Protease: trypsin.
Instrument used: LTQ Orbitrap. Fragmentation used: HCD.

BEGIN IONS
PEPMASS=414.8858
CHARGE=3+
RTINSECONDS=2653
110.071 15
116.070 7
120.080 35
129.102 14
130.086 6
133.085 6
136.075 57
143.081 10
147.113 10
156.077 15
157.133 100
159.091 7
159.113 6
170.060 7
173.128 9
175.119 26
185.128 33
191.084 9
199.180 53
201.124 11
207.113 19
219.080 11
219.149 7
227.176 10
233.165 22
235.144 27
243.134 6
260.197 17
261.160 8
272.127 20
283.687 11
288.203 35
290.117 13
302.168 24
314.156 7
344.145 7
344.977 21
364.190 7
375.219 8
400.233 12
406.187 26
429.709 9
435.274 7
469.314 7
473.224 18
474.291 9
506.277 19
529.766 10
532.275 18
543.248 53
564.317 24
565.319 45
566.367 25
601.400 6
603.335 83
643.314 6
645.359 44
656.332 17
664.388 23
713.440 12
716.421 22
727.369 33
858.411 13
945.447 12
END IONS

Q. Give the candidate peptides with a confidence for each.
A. ALLSMAIHAC(+57.02)R [very strong, 99%]

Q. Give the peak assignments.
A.
m/z 110.071: H immonium
m/z 157.133: a2
m/z 175.119: y1
m/z 185.128: b2
m/z 272.127: y4^2
m/z 290.117: SMA internal
m/z 364.190: y6^2
m/z 406.187: y3
m/z 429.709: y7^2
m/z 473.224: y8^2
m/z 529.766: y9^2
m/z 543.248: y4
m/z 656.332: y5
m/z 727.369: y6
m/z 858.411: y7
m/z 945.447: y8

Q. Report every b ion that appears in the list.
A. b2.

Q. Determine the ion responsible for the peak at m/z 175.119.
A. m/z 175.119 is assigned as y1, that is, the last residue (R), charge 1+.